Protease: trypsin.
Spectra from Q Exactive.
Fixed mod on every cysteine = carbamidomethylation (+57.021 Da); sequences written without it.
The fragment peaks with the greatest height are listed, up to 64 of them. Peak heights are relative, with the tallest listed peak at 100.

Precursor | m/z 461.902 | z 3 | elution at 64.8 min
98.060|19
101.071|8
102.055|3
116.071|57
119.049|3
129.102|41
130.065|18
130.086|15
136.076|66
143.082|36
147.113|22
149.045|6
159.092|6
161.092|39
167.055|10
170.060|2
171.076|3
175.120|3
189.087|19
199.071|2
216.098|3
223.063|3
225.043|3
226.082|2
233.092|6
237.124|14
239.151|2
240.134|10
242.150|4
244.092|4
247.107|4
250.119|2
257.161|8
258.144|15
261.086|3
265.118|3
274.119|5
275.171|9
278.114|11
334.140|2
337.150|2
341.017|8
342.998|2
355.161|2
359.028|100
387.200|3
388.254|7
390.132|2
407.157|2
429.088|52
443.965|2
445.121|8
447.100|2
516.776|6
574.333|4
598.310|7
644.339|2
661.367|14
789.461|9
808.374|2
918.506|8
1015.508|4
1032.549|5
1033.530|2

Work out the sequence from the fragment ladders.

Precursor at m/z 461.902 and 3+, hence neutral mass 1382.684 Da.

From the C-terminus, the y series, with water plus one proton (19.018) as its origin:
y1 147.113: +128.095 = K
y2 275.171: +128.058 = Q
y3 388.254: +113.083 = L/I
y4 574.333: +186.079 = W
y5 661.367: +87.034 = S
y6 789.461: +128.094 = K
y7 918.506: +129.045 = E
y8 1032.549: +114.043 = N
Step from the last y ion to MH+: 351.14 = an unread stretch

So far the sequence reads [351.14]NEKSWLQK, with masses in place of the unread parts. I and L are not distinguished.

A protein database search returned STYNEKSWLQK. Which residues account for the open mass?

Gap 351.14 -> STY (351.143)
Peptide mass: 1382.683 Da (calculated).

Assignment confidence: almost certain, 99%
Assignments: 101.071 -> imm. Q, 102.055 -> imm. E, 129.102 -> y(1)-18, 130.086 -> y(1)-17, 136.076 -> imm. Y, 147.113 -> y(1), 159.092 -> imm. W, 161.092 -> a(2), 171.076 -> b(2)-18, 189.087 -> b(2), 257.161 -> y(2)-18, 258.144 -> y(2)-17, 275.171 -> y(2), 334.140 -> b(3)-18, 387.200 -> int(SWL), 388.254 -> y(3), 407.157 -> int(YNE), 516.776 -> y(8)(2+), 574.333 -> y(4), 598.310 -> y(9)(2+), 644.339 -> y(5)-17, 661.367 -> y(5), 789.461 -> y(6), 918.506 -> y(7), 1032.549 -> y(8)